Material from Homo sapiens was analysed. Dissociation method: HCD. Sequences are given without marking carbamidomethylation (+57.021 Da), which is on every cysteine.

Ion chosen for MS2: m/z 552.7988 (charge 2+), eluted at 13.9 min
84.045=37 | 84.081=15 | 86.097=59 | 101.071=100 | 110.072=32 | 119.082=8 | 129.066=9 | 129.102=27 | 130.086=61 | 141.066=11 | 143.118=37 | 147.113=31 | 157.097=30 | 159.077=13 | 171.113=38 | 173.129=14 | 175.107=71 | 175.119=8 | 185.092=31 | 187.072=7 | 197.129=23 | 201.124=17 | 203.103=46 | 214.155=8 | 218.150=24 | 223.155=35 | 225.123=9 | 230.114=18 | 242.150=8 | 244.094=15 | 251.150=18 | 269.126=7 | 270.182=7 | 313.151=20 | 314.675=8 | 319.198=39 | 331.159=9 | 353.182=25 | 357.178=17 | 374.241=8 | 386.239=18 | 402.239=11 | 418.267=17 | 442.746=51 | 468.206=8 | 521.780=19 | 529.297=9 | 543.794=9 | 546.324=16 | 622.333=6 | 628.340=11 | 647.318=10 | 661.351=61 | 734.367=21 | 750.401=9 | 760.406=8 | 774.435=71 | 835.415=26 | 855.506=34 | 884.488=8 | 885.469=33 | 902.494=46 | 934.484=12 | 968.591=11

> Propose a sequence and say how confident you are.
* TTQLDQVTAK - 99%

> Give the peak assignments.
y1 147.11, y2 218.15, y3 319.20, y4 418.27, y5 546.32, y6 661.35, y7 774.44, y8 902.49, b2 203.10, b3 331.16, y1-H2O 129.10, y1-NH3 130.09, y2-NH3 201.12, y5-NH3 529.30, y8-H2O 884.49, y8-NH3 885.47, y8-H2O 2+ 442.75, b2-H2O 185.09, b3-H2O 313.15, a2 175.11, parent-H2O 2+ 543.79, int. QL-CO 214.16, int. TQ 230.11, int. QL 242.15, int. DQ 244.09, int. QLD 357.18, immonium Q-NH3 84.05, immonium K-NH3 84.08, immonium L/I 86.10, immonium Q 101.07

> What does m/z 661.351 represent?
The ion y6 gives the peak at m/z 661.351; it corresponds to the last 6 residues (DQVTAK), charge 1+.

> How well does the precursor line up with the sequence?
The error is +0.7 ppm relative to the theoretical m/z of 552.7984.

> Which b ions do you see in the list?
b2 and b3.

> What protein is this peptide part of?
Early endosome antigen 1 (EEA1, Q15075), residues 687 to 696.